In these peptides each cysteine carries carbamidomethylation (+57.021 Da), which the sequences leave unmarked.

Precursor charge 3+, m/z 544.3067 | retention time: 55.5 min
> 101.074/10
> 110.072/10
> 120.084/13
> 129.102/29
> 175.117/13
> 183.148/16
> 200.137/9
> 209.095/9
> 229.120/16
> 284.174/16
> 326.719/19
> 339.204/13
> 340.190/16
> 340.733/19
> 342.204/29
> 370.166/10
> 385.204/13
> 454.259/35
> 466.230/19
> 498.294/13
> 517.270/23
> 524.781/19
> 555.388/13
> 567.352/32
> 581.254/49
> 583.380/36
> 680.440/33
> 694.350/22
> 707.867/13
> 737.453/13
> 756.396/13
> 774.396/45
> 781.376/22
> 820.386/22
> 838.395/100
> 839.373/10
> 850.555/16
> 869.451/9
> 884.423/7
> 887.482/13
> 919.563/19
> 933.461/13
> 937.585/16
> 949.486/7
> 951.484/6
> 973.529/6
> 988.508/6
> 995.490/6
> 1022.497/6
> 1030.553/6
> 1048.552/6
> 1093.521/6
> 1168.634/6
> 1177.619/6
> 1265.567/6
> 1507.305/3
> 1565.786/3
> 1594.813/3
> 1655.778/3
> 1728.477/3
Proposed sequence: IKDLLPLGSIDAM(ox)TK
How sure: confident, 99%
Runners-up: none
Mass error: -1.8 ppm | Cleavages seen: 7 of 14 | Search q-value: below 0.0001 | Precursor neutral mass: 1629.898 Da
Peak annotations:
> 101.074/10 "?"
> 110.072/10 "?"
> 120.084/13 "?"
> 129.102/29 "y1-H2O"
> 175.117/13 "?"
> 183.148/16 "?"
> 200.137/9 "?"
> 209.095/9 "?"
> 229.120/16 "int DL"
> 284.174/16 "?"
> 326.719/19 "?"
> 339.204/13 "b3-H2O"
> 340.190/16 "b3-NH3"
> 340.733/19 "?"
> 342.204/29 "int DLL"
> 370.166/10 "?"
> 385.204/13 "?"
> 454.259/35 "?"
> 466.230/19 "y4"
> 498.294/13 "?"
> 517.270/23 "?"
> 524.781/19 "y10 2+"
> 555.388/13 "a5"
> 567.352/32 "?"
> 581.254/49 "y5"
> 583.380/36 "b5"
> 680.440/33 "b6"
> 694.350/22 "y6"
> 707.867/13 "?"
> 737.453/13 "?"
> 756.396/13 "?"
> 774.396/45 "?"
> 781.376/22 "y7"
> 820.386/22 "y8-H2O"
> 838.395/100 "y8"
> 839.373/10 "?"
> 850.555/16 "b8"
> 869.451/9 "?"
> 884.423/7 "?"
> 887.482/13 "y9-CH4SO"
> 919.563/19 "b9-H2O"
> 933.461/13 "y9-H2O"
> 937.585/16 "b9"
> 949.486/7 "?"
> 951.484/6 "y9"
> 973.529/6 "?"
> 988.508/6 "?"
> 995.490/6 "?"
> 1022.497/6 "?"
> 1030.553/6 "?"
> 1048.552/6 "y10"
> 1093.521/6 "?"
> 1168.634/6 "?"
> 1177.619/6 "?"
> 1265.567/6 "?"
> 1507.305/3 "?"
> 1565.786/3 "?"
> 1594.813/3 "?"
> 1655.778/3 "?"
> 1728.477/3 "?"

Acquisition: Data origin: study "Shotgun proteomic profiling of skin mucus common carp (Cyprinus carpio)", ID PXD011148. This sample is of Cyprinus carpio origin. The study examines how common carp skin mucus proteins change after exposure to the ciliate parasite Ichthyophthirius multifiliis. Fish were exposed by cohabitation with naturally infected gourami, and their skin mucus was sampled at 1 and 9 days post-exposure, alongside non-exposed controls (3 fish per group). Mucus solubilized in urea/thiourea/CHAPS lysis buffer, sonicated; 1D SDS-PAGE, silver staining, in-gel trypsin digestion; nano-LC on a 25 cm PepMap C18 column, TripleTOF 5600+ with IDA library runs and SWATH quantification. Experimental condition: material: skin mucus; treatment: Ichthyophthirius multifiliis exposure by cohabitation; time: 9 days post-exposure; group: exposed 9 days. Digest: trypsin. For these measurements the instrument was TripleTOF 5600.